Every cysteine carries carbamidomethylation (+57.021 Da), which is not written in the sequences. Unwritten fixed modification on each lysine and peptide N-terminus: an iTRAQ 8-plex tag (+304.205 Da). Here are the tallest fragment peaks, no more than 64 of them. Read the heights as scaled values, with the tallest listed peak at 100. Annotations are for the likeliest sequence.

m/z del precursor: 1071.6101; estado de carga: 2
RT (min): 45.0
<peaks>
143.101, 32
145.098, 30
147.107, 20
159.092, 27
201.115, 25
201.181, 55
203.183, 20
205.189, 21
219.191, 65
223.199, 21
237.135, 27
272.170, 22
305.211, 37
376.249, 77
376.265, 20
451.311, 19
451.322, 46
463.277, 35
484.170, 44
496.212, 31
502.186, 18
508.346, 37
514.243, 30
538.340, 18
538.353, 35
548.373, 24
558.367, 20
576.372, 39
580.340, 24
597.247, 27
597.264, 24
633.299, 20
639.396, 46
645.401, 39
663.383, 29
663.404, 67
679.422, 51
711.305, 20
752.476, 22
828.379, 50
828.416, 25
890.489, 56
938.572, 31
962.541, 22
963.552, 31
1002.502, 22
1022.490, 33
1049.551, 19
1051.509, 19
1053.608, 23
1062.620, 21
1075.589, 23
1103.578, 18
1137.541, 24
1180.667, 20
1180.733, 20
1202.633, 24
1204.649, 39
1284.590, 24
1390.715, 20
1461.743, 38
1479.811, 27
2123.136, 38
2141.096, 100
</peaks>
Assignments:
451.322  y(1) +K
508.346  y(2) +G
639.396  y(3) +M
752.476  y(4) +I
1180.667  y(7) +LEW
1479.811  y(10) +PSD
376.249  b(1) +A
463.277  b(2) +S
576.372  b(3) +L
663.404  b(4) +S
1075.589  b(8)
1204.649  b(9) +E
1390.715  b(10) +W
1461.743  y(10)-H2O
558.367  b(3)-H2O
645.401  b(4)-H2O
548.373  a(3)
159.092  W immonium
Best hit: ASLSPSDLEWIMGK
Estimated probability: 99%
Lower-ranked matches: none found
Modifications: only the fixed ones; Theoretical neutral mass: 2141.1652 Da; Explained intensity: 32%; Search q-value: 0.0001; Source protein: Amidohydrolase-related domain-containing protein (Ahy_A04g017234, A0A445DAH0); Location: 312-325; Precursor neutral mass: 2141.206 Da

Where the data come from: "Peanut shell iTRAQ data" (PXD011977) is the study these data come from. Sampled organism(s): Arachis hypogaea. Recorded for this sample: run type: fraction series; material: shell; extract: high-pH reversed-phase peptide fraction; itraq channels: mixed treatment conditions. Proteins were cut into peptides with trypsin. The measurements were made on TripleTOF 5600.